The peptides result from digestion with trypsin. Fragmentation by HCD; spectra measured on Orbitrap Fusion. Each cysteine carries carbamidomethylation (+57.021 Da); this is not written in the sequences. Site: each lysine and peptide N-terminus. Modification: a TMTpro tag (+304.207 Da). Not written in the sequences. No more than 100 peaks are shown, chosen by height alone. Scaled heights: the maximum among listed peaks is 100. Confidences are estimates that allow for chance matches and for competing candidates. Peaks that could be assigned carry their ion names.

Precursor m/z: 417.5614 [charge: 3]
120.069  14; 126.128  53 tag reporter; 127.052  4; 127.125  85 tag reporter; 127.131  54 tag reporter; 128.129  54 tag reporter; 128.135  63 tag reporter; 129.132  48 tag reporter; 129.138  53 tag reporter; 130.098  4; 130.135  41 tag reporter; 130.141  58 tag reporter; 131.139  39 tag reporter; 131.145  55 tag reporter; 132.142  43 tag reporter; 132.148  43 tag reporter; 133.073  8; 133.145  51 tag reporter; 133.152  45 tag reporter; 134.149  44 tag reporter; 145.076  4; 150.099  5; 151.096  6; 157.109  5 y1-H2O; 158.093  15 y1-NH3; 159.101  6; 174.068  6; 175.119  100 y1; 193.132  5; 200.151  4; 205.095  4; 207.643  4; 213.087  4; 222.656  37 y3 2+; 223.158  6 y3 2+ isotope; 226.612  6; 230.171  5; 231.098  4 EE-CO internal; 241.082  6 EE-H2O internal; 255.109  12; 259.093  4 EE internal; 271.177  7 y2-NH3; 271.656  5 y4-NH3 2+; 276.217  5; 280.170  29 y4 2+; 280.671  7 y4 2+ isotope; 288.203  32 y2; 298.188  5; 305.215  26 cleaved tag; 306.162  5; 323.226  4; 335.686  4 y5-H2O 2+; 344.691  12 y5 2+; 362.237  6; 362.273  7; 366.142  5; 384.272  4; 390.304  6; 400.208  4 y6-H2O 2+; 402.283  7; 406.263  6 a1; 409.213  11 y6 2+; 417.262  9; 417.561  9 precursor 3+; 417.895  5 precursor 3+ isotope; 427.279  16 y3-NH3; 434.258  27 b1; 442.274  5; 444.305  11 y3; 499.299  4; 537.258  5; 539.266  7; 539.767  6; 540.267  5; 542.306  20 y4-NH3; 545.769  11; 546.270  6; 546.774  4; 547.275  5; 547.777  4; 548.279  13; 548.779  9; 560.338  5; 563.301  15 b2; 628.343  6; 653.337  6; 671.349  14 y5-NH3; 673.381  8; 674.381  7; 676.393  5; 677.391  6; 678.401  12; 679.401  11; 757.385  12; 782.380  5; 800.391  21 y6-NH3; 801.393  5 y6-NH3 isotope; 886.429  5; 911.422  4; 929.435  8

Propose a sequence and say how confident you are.
* EEEDRLR (0.99)

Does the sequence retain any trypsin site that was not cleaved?
The missed-cleavage count is 1, with no cut after R5.

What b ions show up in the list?
b1 and b2.